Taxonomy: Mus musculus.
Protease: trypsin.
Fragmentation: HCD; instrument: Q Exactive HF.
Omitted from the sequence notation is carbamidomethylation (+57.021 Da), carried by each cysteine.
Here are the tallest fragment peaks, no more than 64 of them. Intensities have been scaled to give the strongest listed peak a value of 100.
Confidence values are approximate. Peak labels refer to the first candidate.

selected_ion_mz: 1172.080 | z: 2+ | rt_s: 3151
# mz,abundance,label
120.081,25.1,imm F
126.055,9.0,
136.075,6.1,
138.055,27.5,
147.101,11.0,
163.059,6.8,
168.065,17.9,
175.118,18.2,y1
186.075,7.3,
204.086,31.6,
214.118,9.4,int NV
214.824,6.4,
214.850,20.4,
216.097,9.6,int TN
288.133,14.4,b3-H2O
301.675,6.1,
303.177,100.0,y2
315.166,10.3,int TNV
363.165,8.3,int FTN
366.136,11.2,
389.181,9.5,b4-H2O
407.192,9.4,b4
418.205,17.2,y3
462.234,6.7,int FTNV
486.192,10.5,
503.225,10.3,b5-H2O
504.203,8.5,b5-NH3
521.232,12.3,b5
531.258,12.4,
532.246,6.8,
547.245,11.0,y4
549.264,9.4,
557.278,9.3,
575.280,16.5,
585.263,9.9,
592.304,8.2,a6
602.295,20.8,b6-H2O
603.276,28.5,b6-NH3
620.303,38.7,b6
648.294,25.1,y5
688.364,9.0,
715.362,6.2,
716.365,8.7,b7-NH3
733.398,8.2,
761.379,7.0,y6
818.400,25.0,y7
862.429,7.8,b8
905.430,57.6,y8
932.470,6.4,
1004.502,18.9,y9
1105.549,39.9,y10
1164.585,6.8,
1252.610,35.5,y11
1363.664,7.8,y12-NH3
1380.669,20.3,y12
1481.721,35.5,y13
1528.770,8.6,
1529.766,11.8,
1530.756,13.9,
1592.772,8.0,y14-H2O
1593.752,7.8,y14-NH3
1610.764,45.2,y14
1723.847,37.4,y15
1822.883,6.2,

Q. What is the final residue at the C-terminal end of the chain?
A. Arginine (R)

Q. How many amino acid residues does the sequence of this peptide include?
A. 21 amino acid residues.

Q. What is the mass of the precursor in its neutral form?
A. Taking the proton mass 1.00728 off the m/z and then multiplying by 2 gives 2342.145 Da.

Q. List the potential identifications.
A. ASFTNVIETQFTVSGLTEDQR
ID confidence: firm
Could also be: -